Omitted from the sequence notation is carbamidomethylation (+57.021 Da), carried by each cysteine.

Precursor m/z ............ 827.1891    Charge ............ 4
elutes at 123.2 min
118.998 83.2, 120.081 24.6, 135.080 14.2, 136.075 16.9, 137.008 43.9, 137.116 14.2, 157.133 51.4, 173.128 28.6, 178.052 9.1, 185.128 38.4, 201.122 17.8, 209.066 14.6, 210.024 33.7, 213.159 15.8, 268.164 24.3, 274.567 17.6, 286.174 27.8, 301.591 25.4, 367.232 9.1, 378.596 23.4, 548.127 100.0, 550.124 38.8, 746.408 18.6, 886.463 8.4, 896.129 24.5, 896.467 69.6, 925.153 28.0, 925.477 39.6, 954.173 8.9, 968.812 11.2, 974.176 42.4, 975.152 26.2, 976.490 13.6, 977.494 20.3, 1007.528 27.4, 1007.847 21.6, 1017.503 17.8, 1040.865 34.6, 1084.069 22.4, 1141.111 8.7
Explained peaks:
y8 746.408
y20^2 1084.069
y25^3 896.129
y26^3 +S 925.153
y27^3 +F 974.176
y29^3 +TV 1040.865
b2 +AI 185.128
b3 +T 286.174
b3-H2O 268.164
b4-H2O 367.232
a2 157.133
immonium F 120.081
immonium Y 136.075
y25^3 iso1 896.467
Interpretation: AITVFSPDGHLFQVEYAQEAVKKGSTAVGVR isolated at M+1
Reliability: tentative, 60%
Alternative assignments: none close
Neutral mass: 3304.727 Da (M+1 peak)

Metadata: The origin of the sample is Homo sapiens. Sample details: material: UPS1 protein standard spike-in; dose: 300 fmol UPS1; method: Q Exactive shotgun LC-MS/MS. Proteolysis was carried out with trypsin. Note that fragmentation was by HCD.